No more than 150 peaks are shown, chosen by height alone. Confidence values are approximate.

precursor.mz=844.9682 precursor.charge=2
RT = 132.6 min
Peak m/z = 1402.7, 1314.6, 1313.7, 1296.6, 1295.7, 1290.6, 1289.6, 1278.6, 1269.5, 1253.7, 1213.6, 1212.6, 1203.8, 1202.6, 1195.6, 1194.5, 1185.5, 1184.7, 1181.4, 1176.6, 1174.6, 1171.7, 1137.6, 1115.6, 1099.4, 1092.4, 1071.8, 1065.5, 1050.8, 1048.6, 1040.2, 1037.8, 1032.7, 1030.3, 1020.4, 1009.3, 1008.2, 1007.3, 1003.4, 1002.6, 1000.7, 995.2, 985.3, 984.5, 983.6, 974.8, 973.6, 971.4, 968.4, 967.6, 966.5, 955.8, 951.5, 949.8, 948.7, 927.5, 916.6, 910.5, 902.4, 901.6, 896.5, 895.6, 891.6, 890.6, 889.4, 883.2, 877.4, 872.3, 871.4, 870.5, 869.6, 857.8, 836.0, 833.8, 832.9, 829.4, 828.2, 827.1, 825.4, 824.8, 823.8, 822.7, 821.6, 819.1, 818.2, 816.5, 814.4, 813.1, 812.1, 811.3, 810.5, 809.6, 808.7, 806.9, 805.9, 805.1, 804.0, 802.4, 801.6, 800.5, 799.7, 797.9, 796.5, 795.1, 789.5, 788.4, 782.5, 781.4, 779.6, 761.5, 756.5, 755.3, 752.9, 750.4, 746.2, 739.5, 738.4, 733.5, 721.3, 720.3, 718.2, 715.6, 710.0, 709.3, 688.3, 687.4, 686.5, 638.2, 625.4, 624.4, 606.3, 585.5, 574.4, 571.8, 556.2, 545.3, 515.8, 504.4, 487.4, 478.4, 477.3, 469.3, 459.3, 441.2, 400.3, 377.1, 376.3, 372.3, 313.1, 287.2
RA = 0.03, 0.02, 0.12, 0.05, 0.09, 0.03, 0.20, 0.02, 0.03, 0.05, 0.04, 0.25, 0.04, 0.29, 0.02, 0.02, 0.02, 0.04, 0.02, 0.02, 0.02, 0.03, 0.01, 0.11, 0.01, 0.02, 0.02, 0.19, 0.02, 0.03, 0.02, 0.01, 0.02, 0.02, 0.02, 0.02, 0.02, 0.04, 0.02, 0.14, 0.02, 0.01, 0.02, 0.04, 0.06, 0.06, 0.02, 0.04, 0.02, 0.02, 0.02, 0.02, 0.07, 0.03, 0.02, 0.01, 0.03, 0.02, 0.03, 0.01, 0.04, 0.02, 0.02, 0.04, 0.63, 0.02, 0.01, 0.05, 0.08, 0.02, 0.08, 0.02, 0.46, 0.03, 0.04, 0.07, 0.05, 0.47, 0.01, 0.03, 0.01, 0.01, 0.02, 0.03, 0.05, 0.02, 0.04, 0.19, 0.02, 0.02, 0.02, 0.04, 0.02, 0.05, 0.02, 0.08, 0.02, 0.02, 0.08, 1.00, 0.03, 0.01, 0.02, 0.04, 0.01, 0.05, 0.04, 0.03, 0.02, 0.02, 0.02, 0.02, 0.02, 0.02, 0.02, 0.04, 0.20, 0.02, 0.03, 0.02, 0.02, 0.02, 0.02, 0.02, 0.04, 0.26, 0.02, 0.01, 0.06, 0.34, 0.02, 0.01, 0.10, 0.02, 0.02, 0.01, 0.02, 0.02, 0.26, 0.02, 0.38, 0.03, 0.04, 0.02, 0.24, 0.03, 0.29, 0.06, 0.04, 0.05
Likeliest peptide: (tmt)-GLSSLLC(triox)NFTK(tmt), 90%
Modifications: a TMT 6/10/11-plex tag on the N-terminus, trioxidation on C7 and a TMT 6/10/11-plex tag on K11
Formula: C68[13C]8H127N15[15N]2O23S
Matched intensity: 65%
Bonds covered: 10 of 10
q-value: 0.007
Species: Homo sapiens
Observed mass: 1687.922 Da
Order taken from the database: none
Assignments: 800.5 = b6; 889.4 = y5; 836.0 = parent-H2O++; 477.3 = y2; 624.4 = y3; 1202.6 = y8; 376.3 = y1; 487.4 = b3; 687.4 = b5; 1212.6 = b9; 400.3 = b2; 1289.6 = y9; 738.4 = y4; 1065.5 = b8; 1002.6 = y6; 1313.7 = b10; 1115.6 = y7; 574.4 = b4; 1295.7 = b10-H2O; 871.4 = y5-H2O; 801.6 = b6 M+1; 951.5 = b7; 625.4 = y3 M+1; 372.3 = a2; 287.2 = b1; 739.5 = y4 M+1; 1213.6 = b9 M+1; 688.3 = b5 M+1; 890.6 = y5 M+1; 1203.8 = y8 M+1; 782.5 = b6-H2O; 1402.7 = y10; 1290.6 = y9 M+1; 1048.6 = b8-NH3; 377.1 = y1 M+1; 469.3 = b3-H2O; 1195.6 = b9-NH3; 1003.4 = y6 M+1; 556.2 = b4-H2O; 478.4 = y2 M+1; 1314.6 = b10 M+1

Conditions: Sample species: Homo sapiens. Experimental condition: fraction: 5. Cleavage enzyme: trypsin. Note that the data were acquired on Orbitrap Fusion Lumos with CID fragmentation. MS2 resolution: low (0.5 m/z tolerance).